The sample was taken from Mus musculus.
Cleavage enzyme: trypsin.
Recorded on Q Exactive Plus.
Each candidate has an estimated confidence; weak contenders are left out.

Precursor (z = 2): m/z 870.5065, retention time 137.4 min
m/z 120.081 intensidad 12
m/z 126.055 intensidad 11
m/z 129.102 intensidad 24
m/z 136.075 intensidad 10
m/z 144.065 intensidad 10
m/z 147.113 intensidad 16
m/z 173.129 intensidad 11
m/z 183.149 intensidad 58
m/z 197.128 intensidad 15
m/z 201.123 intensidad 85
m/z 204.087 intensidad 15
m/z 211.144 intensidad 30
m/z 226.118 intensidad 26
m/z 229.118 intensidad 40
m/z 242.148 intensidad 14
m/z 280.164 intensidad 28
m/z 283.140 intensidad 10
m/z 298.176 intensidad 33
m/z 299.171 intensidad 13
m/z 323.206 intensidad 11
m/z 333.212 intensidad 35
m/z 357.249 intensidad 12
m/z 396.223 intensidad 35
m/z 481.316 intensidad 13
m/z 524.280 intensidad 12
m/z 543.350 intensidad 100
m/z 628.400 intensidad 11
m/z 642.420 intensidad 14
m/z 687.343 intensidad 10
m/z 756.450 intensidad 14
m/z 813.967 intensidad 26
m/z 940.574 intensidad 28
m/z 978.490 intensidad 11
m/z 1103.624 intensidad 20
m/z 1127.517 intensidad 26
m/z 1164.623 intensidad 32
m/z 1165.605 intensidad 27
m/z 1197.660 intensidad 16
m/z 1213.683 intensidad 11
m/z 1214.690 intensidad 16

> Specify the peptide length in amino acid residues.
It contains 16 residues.

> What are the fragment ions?
543.350 (y_5) | 201.123 (int IS) | 183.149 (a_2) | 333.212 (y_3) | 396.223 (b_4) | 298.176 (int PIS) | 211.144 (b_2) | 940.574 (y_9) | 280.164 (int PIS-H2O) | 226.118 (int PQ) | 813.967 (y_15^2) | 129.102 (y_1-H2O) | 1103.624 (y_10) | 147.113 (y_1) | 1197.660 (b_11) | 1214.690 (y_11-NH3) | 197.128 (int VP) | 242.148 (int LQ) | 642.420 (y_6) | 756.450 (y_7) | 299.171 (int QGL) | 524.280 (int PQGLQ) | 1213.683 (y_11-H2O) | 173.129 (int IS-CO) | 283.140 (int PQG) | 687.343 (int PQGLQY) | 136.075 (imm. Y)

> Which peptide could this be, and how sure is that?
LPQGLQYALNVPISVK [99%]

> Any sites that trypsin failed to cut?
None were missed.

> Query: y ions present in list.
y1, y3, y5, y6, y7, y9, y10 and y15.

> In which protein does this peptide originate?
Zinc finger protein 148 (Znf148, Q61624), residues 100 to 115 (not unique: other genes encoding it, 1).

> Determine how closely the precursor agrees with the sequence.
The calculated value is m/z 870.5064, and the resulting error is +0.2 ppm.